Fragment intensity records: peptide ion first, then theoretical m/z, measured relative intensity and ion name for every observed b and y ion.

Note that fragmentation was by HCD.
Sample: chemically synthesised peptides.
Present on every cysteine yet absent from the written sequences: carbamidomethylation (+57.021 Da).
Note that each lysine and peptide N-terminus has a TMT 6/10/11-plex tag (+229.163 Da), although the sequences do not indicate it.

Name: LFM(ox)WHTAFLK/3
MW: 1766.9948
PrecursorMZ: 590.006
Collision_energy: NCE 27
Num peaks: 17
376.276 44 y1
404.760 3 y5(2+)
473.290 15 y6(2+)
480.752 82 b5(2+)
489.360 49 y2
531.276 100 b6(2+)
566.794 66 b7(2+)
636.428 80 y3
637.358 9 b3
639.847 4 y8(2+)
640.328 42 b8(2+)
696.870 16 b9(2+)
707.465 84 y4
713.381 3 y9(2+)
808.513 77 y5
823.437 21 b4
960.496 6 b5

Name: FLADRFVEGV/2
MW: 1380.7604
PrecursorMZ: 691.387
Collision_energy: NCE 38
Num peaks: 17
118.086 22 y1
175.108 30 y2
304.150 11 y3
377.239 82 b1
416.748 73 b5(2+)
539.816 24 b7(2+)
550.287 2 y5
561.360 42 b3
604.337 100 b8(2+)
632.848 28 b9(2+)
676.387 81 b4
706.388 93 y6
821.415 10 y7
892.452 30 y8
979.556 2 b6
1005.536 45 y9
1078.625 3 b7

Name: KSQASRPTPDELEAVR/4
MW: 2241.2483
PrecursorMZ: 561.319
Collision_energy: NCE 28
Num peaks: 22
175.119 28 y1
294.218 9 b1(2+)
345.224 19 y3
372.901 19 b6(3+)
401.763 6 b3(2+)
438.935 6 b8(3+)
464.740 9 y8(2+)
474.267 6 y4
509.628 100 b10(3+)
552.642 22 b11(3+)
558.848 6 b6(2+)
563.791 3 y10(2+)
587.351 12 y5
590.337 12 b12(3+)
633.351 47 b13(3+)
657.030 34 b14(3+)
690.053 12 b15(3+)
716.394 25 y6
828.421 6 y15(2+)
928.473 9 y8
985.041 6 b14(2+)
1126.574 3 y10

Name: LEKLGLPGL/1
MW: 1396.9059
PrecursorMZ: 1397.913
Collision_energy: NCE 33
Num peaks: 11
286.176 1 y3
343.254 3 b1
472.297 7 b2
829.555 34 b3
926.624 8 y7
942.639 30 b4
999.660 57 b5
1055.666 6 y8
1112.744 100 b6
1209.797 2 b7
1266.819 4 b8

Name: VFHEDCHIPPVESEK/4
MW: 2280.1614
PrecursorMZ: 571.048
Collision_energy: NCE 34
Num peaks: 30
296.679 3 y3(2+)
307.187 3 b3(2+)
329.239 3 b1
371.708 2 b4(2+)
376.276 49 y1
385.513 7 b7(3+)
423.208 32 b8(3+)
429.221 6 b5(2+)
455.559 29 b9(3+)
459.261 7 y6(2+)
476.307 6 b2
487.910 2 b10(3+)
505.318 24 y2
507.787 43 y7(2+)
509.237 10 b6(2+)
577.766 100 b7(2+)
592.350 58 y3
613.366 4 b3
634.308 60 b8(2+)
682.835 6 b9(2+)
721.393 43 y4
742.409 4 b4
780.895 3 b11(2+)
820.461 9 y5
857.435 10 b5
917.514 8 y6
1014.567 2 y7
1017.466 11 b6
1154.525 7 b7
1267.609 8 b8

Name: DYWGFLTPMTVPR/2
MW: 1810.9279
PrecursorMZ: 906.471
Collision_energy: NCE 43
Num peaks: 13
175.119 19 y1
272.172 33 y2
345.197 100 b1
401.218 10 y7(2+)
508.260 26 b2
694.340 10 b3
700.381 15 y6
751.361 48 b4
898.430 46 b5
1011.514 15 b6
1112.561 8 b7
1118.603 13 y10
1467.745 9 y12

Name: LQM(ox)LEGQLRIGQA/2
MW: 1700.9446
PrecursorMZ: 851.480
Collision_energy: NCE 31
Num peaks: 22
218.114 7 y2
275.135 8 y3
343.254 100 b1
388.219 8 y4
471.313 59 b2
544.320 15 y5
618.348 16 b3
657.404 10 y6
657.874 27 b9(2+)
714.416 10 b10(2+)
731.432 12 b4
742.926 7 b11(2+)
785.463 5 y7
806.956 27 b12(2+)
860.475 35 b5
917.496 5 b6
971.527 20 y9
1045.555 12 b7
1084.611 22 y10
1231.646 9 y11
1359.705 15 y12
1484.846 5 b11

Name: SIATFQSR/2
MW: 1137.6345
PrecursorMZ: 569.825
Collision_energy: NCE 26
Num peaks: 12
175.119 89 y1
262.151 14 y2
317.202 66 b1
430.286 47 b2
501.323 41 b3
602.371 100 b4
638.326 27 y5
709.363 66 y6
749.440 78 b5
822.447 64 y7
877.498 83 b6
964.530 55 b7

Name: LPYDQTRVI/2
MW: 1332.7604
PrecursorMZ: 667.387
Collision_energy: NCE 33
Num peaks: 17
132.102 1 y1
231.170 6 y2
343.254 100 b1
387.271 2 y3
440.307 2 b2
488.319 1 y4
496.264 5 y8(2+)
552.306 26 b7(2+)
601.840 8 b8(2+)
603.370 6 b3
616.378 46 y5
718.397 37 b4
731.405 3 y6
846.456 6 b5
894.468 3 y7
947.504 3 b6
991.521 67 y8